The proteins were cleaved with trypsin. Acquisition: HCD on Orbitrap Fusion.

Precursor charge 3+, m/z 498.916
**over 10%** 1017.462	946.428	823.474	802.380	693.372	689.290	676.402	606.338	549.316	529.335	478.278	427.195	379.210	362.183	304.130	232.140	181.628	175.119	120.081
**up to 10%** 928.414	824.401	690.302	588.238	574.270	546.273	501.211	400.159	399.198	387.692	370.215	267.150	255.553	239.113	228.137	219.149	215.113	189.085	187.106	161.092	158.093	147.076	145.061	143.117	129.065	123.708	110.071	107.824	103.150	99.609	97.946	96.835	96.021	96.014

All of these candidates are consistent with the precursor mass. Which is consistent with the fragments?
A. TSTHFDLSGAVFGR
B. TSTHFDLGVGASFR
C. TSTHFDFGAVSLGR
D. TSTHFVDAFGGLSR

Answer A: TSTHFDLSGAVFGR. Matched b and y ions stand at 14 for A, 7 for B, 6 for C and 4 for D.

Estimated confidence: almost certain
Peak labels: 110.07 (H immonium), 120.08 (F immonium), 129.07 (int. GA), 145.06 (int. SG), 158.09 (y1-NH3), 161.09 (a2), 175.12 (y1), 189.09 (b2), 215.11 (y2-NH3), 228.14 (int. GAV), 232.14 (y2), 239.11 (int. TH), 362.18 (y3-NH3), 379.21 (y3), 399.20 (a4), 427.20 (b4), 478.28 (y4), 501.21 (int. THFD), 546.27 (a5), 549.32 (y5), 574.27 (b5), 606.34 (y6), 689.29 (b6), 693.37 (y7), 802.38 (b7), 928.41 (b9-H2O), 946.43 (b9), 1017.46 (b10)